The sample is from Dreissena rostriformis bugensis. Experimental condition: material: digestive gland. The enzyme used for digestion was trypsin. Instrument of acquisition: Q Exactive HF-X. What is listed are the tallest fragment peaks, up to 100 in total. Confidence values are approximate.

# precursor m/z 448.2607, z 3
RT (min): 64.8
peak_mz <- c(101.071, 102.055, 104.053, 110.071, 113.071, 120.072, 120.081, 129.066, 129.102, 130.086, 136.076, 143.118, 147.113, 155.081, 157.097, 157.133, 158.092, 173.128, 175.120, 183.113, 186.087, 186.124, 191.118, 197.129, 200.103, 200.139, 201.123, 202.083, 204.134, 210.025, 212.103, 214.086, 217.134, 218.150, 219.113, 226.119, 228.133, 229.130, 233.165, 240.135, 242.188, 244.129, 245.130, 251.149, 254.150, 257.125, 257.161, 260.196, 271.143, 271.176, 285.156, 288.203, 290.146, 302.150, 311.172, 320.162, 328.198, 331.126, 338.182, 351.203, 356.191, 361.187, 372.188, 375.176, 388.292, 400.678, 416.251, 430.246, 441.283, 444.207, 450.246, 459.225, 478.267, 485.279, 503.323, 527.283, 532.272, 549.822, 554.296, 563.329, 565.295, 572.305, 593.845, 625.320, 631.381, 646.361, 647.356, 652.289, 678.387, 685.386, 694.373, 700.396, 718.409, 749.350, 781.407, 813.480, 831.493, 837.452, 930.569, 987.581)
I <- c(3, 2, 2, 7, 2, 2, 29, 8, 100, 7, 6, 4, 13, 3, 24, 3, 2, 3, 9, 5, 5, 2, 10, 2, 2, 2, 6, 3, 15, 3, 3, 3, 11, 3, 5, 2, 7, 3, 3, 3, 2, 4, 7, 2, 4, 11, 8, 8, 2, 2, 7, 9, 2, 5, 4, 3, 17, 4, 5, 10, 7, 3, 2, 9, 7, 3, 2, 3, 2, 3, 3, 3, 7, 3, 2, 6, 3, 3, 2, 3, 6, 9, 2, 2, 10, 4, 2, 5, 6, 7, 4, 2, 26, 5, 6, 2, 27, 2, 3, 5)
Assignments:
147.11 y1 +K
260.20 y2 +L
388.29 y3 +K
503.32 y4 +D
631.38 y6 +GA
718.41 y7 +S
831.49 y8 +L
416.25 y8²⁺
930.57 y9 +V
987.58 y10 +G
593.85 y13²⁺ +AGA
157.10 b2 +GV
228.13 b3 +A
285.16 b4 +G
356.19 b5 +A
130.09 y1-NH3
242.19 y2-H2O
700.40 y7-H2O
813.48 y8-H2O
338.18 b5-H2O
129.10 a2
200.14 a3
257.16 a4
328.20 a5
101.07 AG-CO internal
129.07 AG internal
173.13 LS-CO internal
183.11 LS-H2O internal
186.09 GAG internal
200.10 AGA internal
201.12 LS internal
244.13 DK internal
257.13 AGAG internal
331.13 SGAD internal
372.19 GADK internal
Call: GVAGAGVLSGADKLK
Probability correct: 99%
Modified residues: none
Chemical formula: C58H103N17O19
Calculated mass: 1341.7616 Da
Error: -1.0 ppm
Bond coverage: 12 of 14
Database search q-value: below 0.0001
Protein: ADP/ATP translocase (DPMN_012459, A0A9D4N724)
Measured neutral mass: 1341.760 Da
Residues whose order the peaks leave open: G1-V2, G10-A11